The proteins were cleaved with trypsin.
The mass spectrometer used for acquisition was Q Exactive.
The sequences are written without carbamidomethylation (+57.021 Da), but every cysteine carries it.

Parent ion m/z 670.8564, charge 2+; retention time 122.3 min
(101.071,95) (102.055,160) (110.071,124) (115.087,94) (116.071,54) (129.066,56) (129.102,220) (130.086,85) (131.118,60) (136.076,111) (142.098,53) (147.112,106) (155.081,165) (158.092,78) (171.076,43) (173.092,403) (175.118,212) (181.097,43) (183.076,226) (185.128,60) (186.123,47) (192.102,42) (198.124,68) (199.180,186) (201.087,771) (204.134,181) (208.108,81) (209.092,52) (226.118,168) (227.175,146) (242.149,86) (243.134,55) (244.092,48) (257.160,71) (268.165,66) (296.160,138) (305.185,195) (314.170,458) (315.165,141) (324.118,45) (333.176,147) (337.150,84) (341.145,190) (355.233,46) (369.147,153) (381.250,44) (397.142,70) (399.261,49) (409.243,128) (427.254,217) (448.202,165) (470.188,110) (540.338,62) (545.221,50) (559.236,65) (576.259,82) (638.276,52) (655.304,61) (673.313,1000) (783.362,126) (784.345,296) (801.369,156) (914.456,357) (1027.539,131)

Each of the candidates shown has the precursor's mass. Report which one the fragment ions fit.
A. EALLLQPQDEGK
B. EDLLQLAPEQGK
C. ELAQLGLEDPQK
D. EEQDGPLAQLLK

A fits best. Matched b and y ions by option: 13 for A, 3 for B, 4 for C and 1 for D.

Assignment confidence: 99%
Peak identities: 673.313 y6, 201.087 b2, 314.170 b3, 173.092 a2, 914.456 y8, 784.345 y7-NH3, 183.076 b2-H2O, 129.102 y1-H2O, 427.254 b4, 341.145 internal-PQD, 199.180 internal-LL-CO, 204.134 y2, 226.118 internal-QP, 448.202 y4, 102.055 a1, 801.369 y7, 333.176 y3, 227.175 internal-LL, 315.165 y3-H2O, 296.160 b3-H2O, 1027.539 y9, 409.243 b4-H2O, 783.362 y7-H2O, 470.188 internal-PQDE, 147.112 y1, 101.071 imm(Q), 242.149 internal-LQ, 130.086 y1-NH3, 576.259 y5, 198.124 internal-QP-CO, 559.236 y5-NH3, 540.338 b5, 655.304 y6-H2O, 185.128 internal-AL, 399.261 a4, 244.092 internal-QD, 186.123 y2-H2O, 355.233 internal-LLQ